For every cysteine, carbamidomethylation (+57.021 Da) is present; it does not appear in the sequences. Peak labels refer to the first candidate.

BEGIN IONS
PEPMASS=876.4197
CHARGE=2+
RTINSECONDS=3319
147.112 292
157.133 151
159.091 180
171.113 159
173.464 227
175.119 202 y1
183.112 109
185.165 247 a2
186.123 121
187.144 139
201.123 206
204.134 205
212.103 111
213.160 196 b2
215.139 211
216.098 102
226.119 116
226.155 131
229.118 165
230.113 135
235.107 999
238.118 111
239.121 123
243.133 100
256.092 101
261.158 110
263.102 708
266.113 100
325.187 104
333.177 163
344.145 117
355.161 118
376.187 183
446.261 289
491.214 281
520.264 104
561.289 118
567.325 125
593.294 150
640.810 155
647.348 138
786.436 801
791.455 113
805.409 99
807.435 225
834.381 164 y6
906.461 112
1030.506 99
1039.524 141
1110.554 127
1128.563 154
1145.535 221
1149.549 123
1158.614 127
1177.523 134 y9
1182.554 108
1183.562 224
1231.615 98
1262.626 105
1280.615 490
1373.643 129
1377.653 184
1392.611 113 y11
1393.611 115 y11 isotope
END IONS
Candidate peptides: {"VLFSQDDIEEICQR": 0.90}
Monoisotopic mass: 1750.8196 Da; Share of listed intensity explained: 10%; Neutral mass: 1750.825 Da; Order not fixed by the main ion series: V1-L2, S4-Q5, D6-I8, E9-Q13

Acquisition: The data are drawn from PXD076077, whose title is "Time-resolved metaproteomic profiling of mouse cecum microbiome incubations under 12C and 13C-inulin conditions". The digesting enzyme was trypsin. Instrument = Orbitrap Fusion; fragmentation = HCD.